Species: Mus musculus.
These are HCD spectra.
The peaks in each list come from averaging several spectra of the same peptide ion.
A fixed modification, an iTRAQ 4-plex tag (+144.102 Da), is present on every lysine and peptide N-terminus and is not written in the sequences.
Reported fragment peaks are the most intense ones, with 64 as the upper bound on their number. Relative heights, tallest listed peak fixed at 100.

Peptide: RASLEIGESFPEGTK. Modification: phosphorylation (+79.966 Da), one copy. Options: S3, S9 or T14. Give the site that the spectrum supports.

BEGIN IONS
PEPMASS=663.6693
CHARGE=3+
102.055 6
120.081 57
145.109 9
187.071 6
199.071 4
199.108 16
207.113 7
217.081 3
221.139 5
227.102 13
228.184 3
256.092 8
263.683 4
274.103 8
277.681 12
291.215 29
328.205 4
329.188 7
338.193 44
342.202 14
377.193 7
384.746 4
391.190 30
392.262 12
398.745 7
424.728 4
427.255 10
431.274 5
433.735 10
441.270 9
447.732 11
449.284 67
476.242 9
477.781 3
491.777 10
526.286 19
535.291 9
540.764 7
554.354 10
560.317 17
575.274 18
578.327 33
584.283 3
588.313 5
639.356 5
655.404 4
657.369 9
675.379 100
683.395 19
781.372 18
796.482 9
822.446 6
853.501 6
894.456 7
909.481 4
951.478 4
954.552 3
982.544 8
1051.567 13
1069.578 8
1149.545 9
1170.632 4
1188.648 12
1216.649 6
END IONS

The site that agrees with b5²⁺ at 391.190, b6²⁺ at 447.732 and b5 at 781.372 is S3 and not S9. What is seen for y5²⁺ at 338.193, y3 at 449.284 and y5 at 675.379 fits S3 and does not fit T14. The modification is located at S3, i.e. RAS(ph)LEIGESFPEGTK.

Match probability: 0.99
Explained peaks: 291.215 -> y1, 392.262 -> y2, 449.284 -> y3, 578.327 -> y4, 675.379 -> y5, 338.193 -> y5²⁺, 822.446 -> y6, 909.481 -> y7, 781.372 -> b5, 391.190 -> b5²⁺, 894.456 -> b6, 447.732 -> b6²⁺, 951.478 -> b7, 476.242 -> b7²⁺, 540.764 -> b8²⁺, 584.283 -> b9²⁺, 431.274 -> y3-H2O, 560.317 -> y4-H2O, 657.369 -> y5-H2O, 329.188 -> y5-H2O²⁺, 441.270 -> b3-H3PO4, 221.139 -> b3-H3PO4²⁺, 554.354 -> b4-H3PO4, 277.681 -> b4-H3PO4²⁺, 683.395 -> b5-H3PO4, 342.202 -> b5-H3PO4²⁺, 796.482 -> b6-H3PO4, 398.745 -> b6-H3PO4²⁺, 853.501 -> b7-H3PO4, 427.255 -> b7-H3PO4²⁺, 982.544 -> b8-H3PO4, 491.777 -> b8-H3PO4²⁺, 1069.578 -> b9-H3PO4, 1149.545 -> b9-H2O, 535.291 -> b9-H3PO4²⁺, 575.274 -> b9-H2O²⁺, 1216.649 -> b10-H3PO4, 187.071 -> int GE, 199.071 -> int ES-H2O, 199.108 -> int PE-CO, 217.081 -> int ES, 227.102 -> int PE, 256.092 -> int GES-H2O, 274.103 -> int GES, 102.055 -> imm(E), 120.081 -> imm(F), 145.109 -> intact tag